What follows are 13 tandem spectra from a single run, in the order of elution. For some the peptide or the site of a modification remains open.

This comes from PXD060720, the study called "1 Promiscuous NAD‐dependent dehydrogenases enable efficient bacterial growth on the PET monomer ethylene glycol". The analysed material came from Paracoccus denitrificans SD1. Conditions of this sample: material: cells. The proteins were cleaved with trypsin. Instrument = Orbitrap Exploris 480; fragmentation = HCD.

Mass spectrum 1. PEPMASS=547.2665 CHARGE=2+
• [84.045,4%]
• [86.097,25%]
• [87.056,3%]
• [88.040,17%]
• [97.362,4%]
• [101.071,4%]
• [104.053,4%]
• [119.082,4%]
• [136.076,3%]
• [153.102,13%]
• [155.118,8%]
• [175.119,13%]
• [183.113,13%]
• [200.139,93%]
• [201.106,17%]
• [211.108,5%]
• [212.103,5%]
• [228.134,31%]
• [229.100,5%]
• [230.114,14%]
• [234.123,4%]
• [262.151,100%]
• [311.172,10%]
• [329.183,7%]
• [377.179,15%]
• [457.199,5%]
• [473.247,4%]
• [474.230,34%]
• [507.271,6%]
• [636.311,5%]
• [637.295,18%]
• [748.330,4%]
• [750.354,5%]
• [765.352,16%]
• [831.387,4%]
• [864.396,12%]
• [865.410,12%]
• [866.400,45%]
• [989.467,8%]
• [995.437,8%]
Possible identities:
1. NLTQYPN[Deamidated]SR (0.99)
Calculated monoisotopic mass: 1092.5200 Da; Share of listed intensity explained: 74%
Interpreted peaks:
262.15,y(2)
200.14,a(2)
866.40,y(7)
474.23,y(4)
228.13,b(2)
86.10,L/I immonium
637.30,y(5)
765.35,y(6)
377.18,y(3)
230.11,internal TQ
175.12,y(1)
311.17,b(3)-18
329.18,b(3)
212.10,internal TQ-18
211.11,b(2)-17
748.33,y(6)-17
101.07,Q immonium
84.05,Q-17 immonium
87.06,a(1)
136.08,Y immonium

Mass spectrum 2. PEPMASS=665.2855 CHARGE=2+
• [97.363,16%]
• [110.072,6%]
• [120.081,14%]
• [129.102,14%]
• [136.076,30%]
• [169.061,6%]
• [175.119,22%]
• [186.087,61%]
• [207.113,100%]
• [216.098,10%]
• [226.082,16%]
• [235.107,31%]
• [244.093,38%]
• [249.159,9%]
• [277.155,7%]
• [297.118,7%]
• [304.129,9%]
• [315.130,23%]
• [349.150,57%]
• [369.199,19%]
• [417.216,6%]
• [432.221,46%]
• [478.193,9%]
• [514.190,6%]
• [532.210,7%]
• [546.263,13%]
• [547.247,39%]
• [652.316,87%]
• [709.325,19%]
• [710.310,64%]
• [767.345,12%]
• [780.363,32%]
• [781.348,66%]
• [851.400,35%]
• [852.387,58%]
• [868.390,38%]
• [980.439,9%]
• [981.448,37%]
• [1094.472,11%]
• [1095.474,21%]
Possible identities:
1. SFNEAAYN[Deamidated]GAER (0.98)
Calculated monoisotopic mass: 1328.5633 Da; Share of listed intensity explained: 59%
Interpreted peaks:
207.11,a(2)
781.35,y(7)
710.31,y(6)
852.39,y(8)
349.15,b(3)
432.22,y(4)
547.25,y(5)
244.09,internal NE
235.11,b(2)
136.08,Y immonium
315.13,internal NEA
175.12,y(1)
1095.47,y(10)
226.08,internal NE-18
120.08,F immonium
216.10,internal NE-28
478.19,b(4)
297.12,internal NEA-18
532.21,b(5)-17

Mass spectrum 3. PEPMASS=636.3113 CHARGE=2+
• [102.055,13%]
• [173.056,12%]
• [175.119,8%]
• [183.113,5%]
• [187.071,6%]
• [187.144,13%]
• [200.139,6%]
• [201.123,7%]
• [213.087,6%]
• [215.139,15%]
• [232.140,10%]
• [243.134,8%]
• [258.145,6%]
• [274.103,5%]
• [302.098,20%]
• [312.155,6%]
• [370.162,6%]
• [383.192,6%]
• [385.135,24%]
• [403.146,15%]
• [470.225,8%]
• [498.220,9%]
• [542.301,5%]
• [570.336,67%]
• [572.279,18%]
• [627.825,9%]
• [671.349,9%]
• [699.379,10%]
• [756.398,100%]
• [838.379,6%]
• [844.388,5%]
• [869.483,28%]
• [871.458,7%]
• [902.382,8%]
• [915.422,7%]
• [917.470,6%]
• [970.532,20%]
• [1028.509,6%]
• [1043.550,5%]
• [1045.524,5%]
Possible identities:
1. DGETLGEPQLGR (0.90)
Calculated monoisotopic mass: 1270.6153 Da; Share of listed intensity explained: 70%
Interpreted peaks:
756.40,y(7)
570.34,y(5)
869.48,y(8)
385.14,b(4)-18
302.10,b(3)
970.53,y(9)
403.15,b(4)
215.14,internal TL
187.14,internal TL-28
102.06,E immonium
173.06,b(2)
699.38,y(6)
232.14,y(2)
498.22,b(5)-18
175.12,y(1)
187.07,internal GE
274.10,a(3)

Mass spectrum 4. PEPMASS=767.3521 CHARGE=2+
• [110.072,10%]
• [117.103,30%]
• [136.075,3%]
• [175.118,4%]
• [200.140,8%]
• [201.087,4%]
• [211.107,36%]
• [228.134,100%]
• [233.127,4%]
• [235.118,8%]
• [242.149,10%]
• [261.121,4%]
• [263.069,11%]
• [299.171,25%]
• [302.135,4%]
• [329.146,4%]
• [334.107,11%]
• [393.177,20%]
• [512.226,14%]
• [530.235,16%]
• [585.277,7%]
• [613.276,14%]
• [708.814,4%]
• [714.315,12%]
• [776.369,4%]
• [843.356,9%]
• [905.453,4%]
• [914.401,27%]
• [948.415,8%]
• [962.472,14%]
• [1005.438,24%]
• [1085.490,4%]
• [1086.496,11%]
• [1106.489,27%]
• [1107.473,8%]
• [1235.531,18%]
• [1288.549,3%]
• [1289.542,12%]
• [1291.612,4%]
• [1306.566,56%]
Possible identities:
1. VQAETGGDFVHPYN (0.99)
Calculated monoisotopic mass: 1532.6896 Da; Share of listed intensity explained: 70%
Interpreted peaks:
228.13,b(2)
1306.57,y(12)
211.11,b(2)-17
1106.49,y(10)
299.17,b(3)
1005.44,y(9)
393.18,y(3)
1235.53,y(11)
530.24,y(4)
512.23,y(4)-18
1289.54,y(12)-17
110.07,H immonium
948.42,y(8)
235.12,internal HP
200.14,a(2)
329.15,internal QAE
201.09,internal AE
776.37,y(6)
261.12,internal PY
708.81,y(13)-18^2
302.14,internal AET
233.13,internal PY-28
1288.55,y(12)-18
136.08,Y immonium

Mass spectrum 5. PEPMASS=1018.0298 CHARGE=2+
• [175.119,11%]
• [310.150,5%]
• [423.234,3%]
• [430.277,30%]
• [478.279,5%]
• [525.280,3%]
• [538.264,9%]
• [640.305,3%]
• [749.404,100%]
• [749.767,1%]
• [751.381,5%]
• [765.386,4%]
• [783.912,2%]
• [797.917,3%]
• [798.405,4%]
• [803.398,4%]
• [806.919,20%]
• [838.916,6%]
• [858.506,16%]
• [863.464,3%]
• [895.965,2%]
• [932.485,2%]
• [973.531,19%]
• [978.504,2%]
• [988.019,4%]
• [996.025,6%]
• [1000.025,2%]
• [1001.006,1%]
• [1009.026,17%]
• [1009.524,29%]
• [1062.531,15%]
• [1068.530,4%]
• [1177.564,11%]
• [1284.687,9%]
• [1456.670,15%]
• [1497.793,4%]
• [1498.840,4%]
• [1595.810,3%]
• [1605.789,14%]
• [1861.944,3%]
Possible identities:
1. ATHLN[Deamidated]GRPVDDVLTDAIAR (0.99)
Calculated monoisotopic mass: 2034.0494 Da; Share of listed intensity explained: 84%
Interpreted peaks:
749.40,y(14)^2
430.28,y(4)
1009.52,p-17^2
806.92,y(15)^2
973.53,y(9)
1009.03,p-18^2
858.51,y(8)
1062.53,b(10)
1605.79,b(15)
175.12,y(1)
1177.56,b(11)
538.26,b(5)
1284.69,y(12)
838.92,b(16)^2
751.38,b(7)
310.15,b(3)
1497.79,y(14)
798.41,y(15)-17^2
803.40,b(15)^2
423.23,b(4)
1595.81,y(15)-17
797.92,y(15)-18^2
863.46,y(16)^2

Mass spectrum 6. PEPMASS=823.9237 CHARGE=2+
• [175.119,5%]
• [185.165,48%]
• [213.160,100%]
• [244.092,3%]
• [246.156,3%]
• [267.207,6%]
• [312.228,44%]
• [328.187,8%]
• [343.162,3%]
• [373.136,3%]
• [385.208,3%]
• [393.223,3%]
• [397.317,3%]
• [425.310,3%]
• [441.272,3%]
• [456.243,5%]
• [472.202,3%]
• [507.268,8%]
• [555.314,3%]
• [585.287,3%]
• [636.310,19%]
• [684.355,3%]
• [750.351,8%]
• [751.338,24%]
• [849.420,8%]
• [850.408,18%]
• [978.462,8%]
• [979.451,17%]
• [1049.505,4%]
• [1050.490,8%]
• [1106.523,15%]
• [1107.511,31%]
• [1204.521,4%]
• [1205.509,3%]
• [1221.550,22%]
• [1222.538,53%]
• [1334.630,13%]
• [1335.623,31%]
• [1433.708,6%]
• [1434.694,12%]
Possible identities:
1. VLVIDGAEVN[Deamidated]ENFAR (0.98)
Calculated monoisotopic mass: 1645.8312 Da; Share of listed intensity explained: 80%
Interpreted peaks:
213.16,b(2)
1222.54,y(11)
185.17,a(2)
312.23,b(3)
1335.62,y(12)
1107.51,y(10)
751.34,y(6)
636.31,y(5)
850.41,y(7)
979.45,y(8)
1434.69,y(13)
328.19,internal VID
507.27,y(4)
1050.49,y(9)
175.12,y(1)
1204.52,y(11)-18
373.14,internal DGAE
246.16,y(2)
441.27,internal LVID
397.32,a(4)
385.21,internal VIDG
393.22,y(3)
244.09,internal EN
425.31,b(4)
1205.51,y(11)-17

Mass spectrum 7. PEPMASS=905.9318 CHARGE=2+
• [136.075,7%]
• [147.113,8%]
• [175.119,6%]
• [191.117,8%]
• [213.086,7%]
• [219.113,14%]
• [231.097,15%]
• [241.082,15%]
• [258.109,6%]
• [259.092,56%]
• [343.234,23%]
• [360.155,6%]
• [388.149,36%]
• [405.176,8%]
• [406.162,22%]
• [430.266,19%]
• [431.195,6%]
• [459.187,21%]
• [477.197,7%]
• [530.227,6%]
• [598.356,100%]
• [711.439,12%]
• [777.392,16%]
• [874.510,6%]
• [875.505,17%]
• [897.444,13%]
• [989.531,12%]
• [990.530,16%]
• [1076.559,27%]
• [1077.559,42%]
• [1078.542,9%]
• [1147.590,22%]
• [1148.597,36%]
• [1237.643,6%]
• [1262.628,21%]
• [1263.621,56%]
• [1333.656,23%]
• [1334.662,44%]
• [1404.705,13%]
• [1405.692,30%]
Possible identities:
1. EEFAADASDYLPASPVK at M+1 (0.99)
Calculated monoisotopic mass: 1808.8469 Da; Share of listed intensity explained: 79%
Interpreted peaks:
598.36,y(6)
259.09,b(2)
1334.66,y(13) isotope
1077.56,y(10) isotope
1148.60,y(11) isotope
388.15,b(3)-18
1076.56,y(10)
343.23,y(3)
1333.66,y(13)
1147.59,y(11)
406.16,b(3)
459.19,b(4)-18
1262.63,y(12)
430.27,y(4)
990.53,y(9) isotope
231.10,a(2)
241.08,b(2)-18
219.11,internal FA
1404.71,y(14)
711.44,y(7)
989.53,y(9)
147.11,y(1)
405.18,internal FAAD
191.12,internal FA-28
136.08,Y immonium
477.20,b(4)
258.11,internal AAD
530.23,b(5)-18
874.51,y(8)

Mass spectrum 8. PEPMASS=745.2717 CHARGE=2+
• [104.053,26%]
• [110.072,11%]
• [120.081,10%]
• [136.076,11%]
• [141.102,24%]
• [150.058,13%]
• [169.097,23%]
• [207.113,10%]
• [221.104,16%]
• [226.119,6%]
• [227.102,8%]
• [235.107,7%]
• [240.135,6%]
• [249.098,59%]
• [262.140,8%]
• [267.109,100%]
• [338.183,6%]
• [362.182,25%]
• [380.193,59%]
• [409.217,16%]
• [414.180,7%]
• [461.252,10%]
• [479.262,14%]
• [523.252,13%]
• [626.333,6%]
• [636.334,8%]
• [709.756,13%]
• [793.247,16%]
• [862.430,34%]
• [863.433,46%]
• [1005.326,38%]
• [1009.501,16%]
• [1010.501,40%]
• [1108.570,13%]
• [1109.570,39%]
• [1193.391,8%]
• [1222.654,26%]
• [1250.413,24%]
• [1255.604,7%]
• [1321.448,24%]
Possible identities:
1. APAGGMPDMGGMGGMM and a sodium ion in place of a proton (+21.982 Da), position not fixed by the fragments (0.40)
Interpreted peaks:
1005.33,y(10)
104.05,M immonium
1321.45,y(14)
141.10,a(2)
1250.41,y(13)
169.10,b(2)
150.06,y(1)
1193.39,y(12)
414.18,internal PAGGM
226.12,internal PAG
240.14,b(3)

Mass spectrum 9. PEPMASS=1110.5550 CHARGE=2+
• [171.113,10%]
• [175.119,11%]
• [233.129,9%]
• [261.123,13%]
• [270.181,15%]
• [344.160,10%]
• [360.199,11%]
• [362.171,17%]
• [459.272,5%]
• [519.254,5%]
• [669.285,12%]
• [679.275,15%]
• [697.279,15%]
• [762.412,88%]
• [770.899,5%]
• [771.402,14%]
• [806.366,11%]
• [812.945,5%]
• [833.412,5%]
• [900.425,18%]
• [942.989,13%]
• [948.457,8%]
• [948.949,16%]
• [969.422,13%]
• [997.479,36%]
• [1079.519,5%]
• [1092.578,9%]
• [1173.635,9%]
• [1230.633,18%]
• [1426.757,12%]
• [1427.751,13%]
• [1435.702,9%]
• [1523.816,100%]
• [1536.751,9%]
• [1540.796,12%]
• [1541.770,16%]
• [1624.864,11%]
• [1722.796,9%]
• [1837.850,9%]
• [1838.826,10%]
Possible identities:
1. VAVIN[Deamidated]GETDEVEDYLLVGQR (0.98)
Calculated monoisotopic mass: 2219.0958 Da; Share of listed intensity explained: 20%
Interpreted peaks:
900.43,b(9)
270.18,b(3)
360.20,y(3)
175.12,y(1)
171.11,b(2)
1536.75,y(13)
1173.64,y(10)-18
1435.70,y(12)
1837.85,y(16)
1722.80,y(15)
1092.58,y(9)
833.41,y(14)^2
459.27,y(4)

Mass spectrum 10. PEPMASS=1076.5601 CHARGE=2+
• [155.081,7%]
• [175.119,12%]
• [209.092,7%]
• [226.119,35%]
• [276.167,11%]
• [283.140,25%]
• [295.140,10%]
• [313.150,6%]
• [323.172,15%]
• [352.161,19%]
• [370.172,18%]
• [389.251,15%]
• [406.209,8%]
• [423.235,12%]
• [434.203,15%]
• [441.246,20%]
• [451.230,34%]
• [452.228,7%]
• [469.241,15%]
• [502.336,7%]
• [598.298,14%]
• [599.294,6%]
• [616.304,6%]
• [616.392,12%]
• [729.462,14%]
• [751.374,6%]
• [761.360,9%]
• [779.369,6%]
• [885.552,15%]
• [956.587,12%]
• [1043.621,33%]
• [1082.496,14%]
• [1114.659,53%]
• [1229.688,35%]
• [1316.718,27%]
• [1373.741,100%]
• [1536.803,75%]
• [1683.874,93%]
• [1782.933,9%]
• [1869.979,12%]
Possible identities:
1. GPQSVFYGSN[Deamidated]ASAGVINIITR (0.99)
Calculated monoisotopic mass: 2151.0960 Da; Share of listed intensity explained: 89%
Interpreted peaks:
1373.74,y(14)
1683.87,y(16)
1536.80,y(15)
1114.66,y(11)
226.12,internal PQ
1229.69,y(12)
451.23,b(5)-18
1043.62,y(10)
1316.72,y(13)
283.14,b(3)
441.25,a(5)
352.16,b(4)-18
370.17,b(4)
469.24,b(5)
389.25,y(3)
885.55,y(8)
729.46,y(6)
598.30,b(6)-18
175.12,y(1)
1869.98,y(18)
956.59,y(9)
276.17,y(2)
295.14,internal PQS-18
1782.93,y(17)
761.36,b(7)-18
155.08,b(2)
502.34,y(4)
779.37,b(7)
616.30,b(6)
751.37,a(7)
313.15,internal PQS

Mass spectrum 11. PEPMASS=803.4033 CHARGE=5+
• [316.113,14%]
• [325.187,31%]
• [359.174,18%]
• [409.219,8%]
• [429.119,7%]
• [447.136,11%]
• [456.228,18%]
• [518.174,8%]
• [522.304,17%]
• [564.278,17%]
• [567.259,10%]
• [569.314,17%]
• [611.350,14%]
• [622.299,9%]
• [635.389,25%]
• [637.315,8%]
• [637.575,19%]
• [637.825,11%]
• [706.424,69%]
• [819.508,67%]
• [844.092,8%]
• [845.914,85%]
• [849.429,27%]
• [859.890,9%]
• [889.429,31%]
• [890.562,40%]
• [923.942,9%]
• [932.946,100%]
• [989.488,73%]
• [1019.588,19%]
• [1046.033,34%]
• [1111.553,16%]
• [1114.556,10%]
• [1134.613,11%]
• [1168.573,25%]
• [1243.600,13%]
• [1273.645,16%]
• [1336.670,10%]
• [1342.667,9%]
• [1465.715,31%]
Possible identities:
1. TVAHLLALAEDSDEPINMLISSPGGHVESGDMIHDVIK at M+2 (0.99)
Calculated monoisotopic mass: 4009.9765 Da; Share of listed intensity explained: 88%
Interpreted peaks:
932.95,y(18)^2
845.91,y(16)^2
989.49,y(19)^2
706.42,b(7)
819.51,b(8)
1046.03,y(20)^2
1465.72,b(14)
325.19,internal PIN
889.43,y(17)^2
849.43,y(24)^3
1168.57,y(22)^2
635.39,b(6)
1019.59,b(10)
359.17,internal INM
456.23,internal PINM
564.28,y(16)^3
522.30,b(5)
569.31,internal PINML
1273.65,y(24)^2
1111.55,y(21)^2
611.35,y(5)
316.11,internal AED
1243.60,y(11)
447.14,internal EDSD
1134.61,b(11)
1114.56,y(10)
1336.67,b(13)
923.94,y(18)-18^2
1342.67,y(12)
622.30,y(11)^2
409.22,b(4)

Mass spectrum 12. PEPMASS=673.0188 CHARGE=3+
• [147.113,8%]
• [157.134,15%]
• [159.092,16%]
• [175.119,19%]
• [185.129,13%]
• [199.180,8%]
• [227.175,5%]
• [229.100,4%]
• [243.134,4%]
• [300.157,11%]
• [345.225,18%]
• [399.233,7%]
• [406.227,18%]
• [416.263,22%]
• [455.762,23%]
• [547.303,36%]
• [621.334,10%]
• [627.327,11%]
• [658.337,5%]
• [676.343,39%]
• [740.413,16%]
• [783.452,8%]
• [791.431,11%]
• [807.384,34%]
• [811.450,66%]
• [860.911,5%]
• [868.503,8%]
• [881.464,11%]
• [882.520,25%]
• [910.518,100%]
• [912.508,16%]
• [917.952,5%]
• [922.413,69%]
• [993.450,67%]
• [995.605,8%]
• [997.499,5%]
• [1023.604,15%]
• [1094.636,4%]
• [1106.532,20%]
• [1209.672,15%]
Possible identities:
1. LERPMIAVLADMEMAGIR at M+1 (0.99)
Calculated monoisotopic mass: 2015.0366 Da; Share of listed intensity explained: 87%
Interpreted peaks:
910.52,b(8)
922.41,y(8)
993.45,y(9)
811.45,b(7)
676.34,y(6)
547.30,y(5)
807.38,y(7)
882.52,a(8)
455.76,b(8)^2
416.26,y(4)
1106.53,y(10)
175.12,y(1)
345.23,y(3)
406.23,b(7)^2
740.41,b(6)
1023.60,b(9)
157.13,internal IA-28
1209.67,b(11)
185.13,internal IA
627.33,b(5)
300.16,internal LAD
995.61,a(9)
783.45,a(7)
399.23,b(3)
658.34,y(6)-18
243.13,b(2)
1094.64,b(10)
229.10,internal PM

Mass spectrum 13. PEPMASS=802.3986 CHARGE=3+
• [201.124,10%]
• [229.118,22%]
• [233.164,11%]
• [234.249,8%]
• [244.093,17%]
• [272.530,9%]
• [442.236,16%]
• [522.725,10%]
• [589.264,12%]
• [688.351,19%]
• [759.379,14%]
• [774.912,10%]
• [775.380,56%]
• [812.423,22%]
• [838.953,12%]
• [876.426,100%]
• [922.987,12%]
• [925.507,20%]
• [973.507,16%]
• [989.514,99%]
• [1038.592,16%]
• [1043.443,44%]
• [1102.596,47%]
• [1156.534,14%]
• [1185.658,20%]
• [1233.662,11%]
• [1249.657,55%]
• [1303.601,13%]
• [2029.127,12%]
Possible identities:
1. IDQGEWENALFILTSVM[Oxidation]SHAK (0.99)
Calculated monoisotopic mass: 2404.1733 Da; Share of listed intensity explained: 79%
Interpreted peaks:
876.43,y(8)
989.51,y(9)
775.38,y(7)
1249.66,y(11)
1102.60,y(10)
1043.44,b(9)
229.12,b(2)
925.51,y(9)-64
688.35,y(6)
244.09,internal DQ
442.24,y(4)
1038.59,y(10)-64
1156.53,b(10)
1303.60,b(11)
922.99,y(16)-18^2
838.95,y(15)^2
201.12,a(2)